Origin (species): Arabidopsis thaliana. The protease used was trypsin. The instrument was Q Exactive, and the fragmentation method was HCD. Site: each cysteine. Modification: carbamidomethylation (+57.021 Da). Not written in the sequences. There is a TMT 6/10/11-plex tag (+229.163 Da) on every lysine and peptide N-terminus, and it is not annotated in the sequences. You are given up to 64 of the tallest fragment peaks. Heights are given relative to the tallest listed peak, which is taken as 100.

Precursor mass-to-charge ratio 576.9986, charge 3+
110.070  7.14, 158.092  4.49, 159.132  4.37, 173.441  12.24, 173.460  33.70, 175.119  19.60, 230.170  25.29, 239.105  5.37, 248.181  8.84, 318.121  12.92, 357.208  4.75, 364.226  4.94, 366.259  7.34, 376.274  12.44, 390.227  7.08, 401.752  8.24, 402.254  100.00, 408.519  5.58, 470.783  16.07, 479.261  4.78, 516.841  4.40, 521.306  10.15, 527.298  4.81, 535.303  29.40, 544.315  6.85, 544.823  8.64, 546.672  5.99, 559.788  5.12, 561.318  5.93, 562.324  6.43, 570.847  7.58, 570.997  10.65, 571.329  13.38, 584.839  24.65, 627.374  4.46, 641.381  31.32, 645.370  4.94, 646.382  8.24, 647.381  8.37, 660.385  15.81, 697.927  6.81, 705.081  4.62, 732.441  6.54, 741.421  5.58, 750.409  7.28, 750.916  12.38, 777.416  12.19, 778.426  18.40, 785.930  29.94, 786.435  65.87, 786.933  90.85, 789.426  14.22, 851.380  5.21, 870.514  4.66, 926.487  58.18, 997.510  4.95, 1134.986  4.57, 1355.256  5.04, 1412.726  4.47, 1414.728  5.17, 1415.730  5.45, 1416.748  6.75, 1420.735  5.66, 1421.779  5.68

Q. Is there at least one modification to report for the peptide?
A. Modifications to report: none.

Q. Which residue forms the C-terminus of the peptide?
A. Arginine, R.

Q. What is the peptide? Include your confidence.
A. TKDHEVLICR, probability 0.99

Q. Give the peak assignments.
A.
110.070	imm(H)
158.092	y1-17
175.119	y1
230.170	tag ion
318.121	y2-17
402.254	b3^2+
470.783	b4^2+
479.261	HEVL internal
535.303	b5^2+
561.318	y4
570.997	p-18^3+
571.329	p-18^3+ iso1
584.839	b6^2+
641.381	b7^2+
660.385	y5
697.927	b8^2+
789.426	y6
926.487	y7

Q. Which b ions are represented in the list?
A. b3, b4, b5, b6, b7 and b8.